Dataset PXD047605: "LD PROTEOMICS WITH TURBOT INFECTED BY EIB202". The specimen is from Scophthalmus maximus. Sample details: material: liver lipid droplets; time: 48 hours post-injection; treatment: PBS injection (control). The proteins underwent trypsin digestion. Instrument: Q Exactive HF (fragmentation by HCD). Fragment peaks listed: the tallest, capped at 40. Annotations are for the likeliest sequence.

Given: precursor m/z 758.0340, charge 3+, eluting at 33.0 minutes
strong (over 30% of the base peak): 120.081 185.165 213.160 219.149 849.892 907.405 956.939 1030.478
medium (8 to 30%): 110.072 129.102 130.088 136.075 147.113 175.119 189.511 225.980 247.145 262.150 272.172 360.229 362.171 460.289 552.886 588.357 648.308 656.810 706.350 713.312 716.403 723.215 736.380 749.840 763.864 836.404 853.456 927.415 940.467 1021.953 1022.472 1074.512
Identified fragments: 110.072 immonium H | 120.081 immonium F | 175.119 y1 | 185.165 a2 | 213.160 b2 | 219.149 internal-VF-CO | 247.145 internal-VF | 262.150 y2 | 360.229 b3 | 362.171 internal-FVN(deam) | 460.289 y4 | 588.357 y5 | 648.308 y11-NH3^2+ | 656.810 y11^2+ | 706.350 y12^2+ | 716.403 y6 | 763.864 y13^2+ | 849.892 y15^2+ | 853.456 y7 | 907.405 y16^2+ | 956.939 y17^2+ | 1021.953 y18-NH3^2+ | 1030.478 y18^2+
Candidate peptides: {"LVFVN(deam)GDDVENESHQQVVSR": "99%"}
Modified residues: deamidation on N5; Molecular formula: C96H150N28O36; Calculated monoisotopic mass: 2271.0768 Da; Precursor mass error: +1.5 ppm; Intensity explained: 74%; Bonds covered: 13 of 19; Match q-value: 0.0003; Measured neutral mass: 2271.080 Da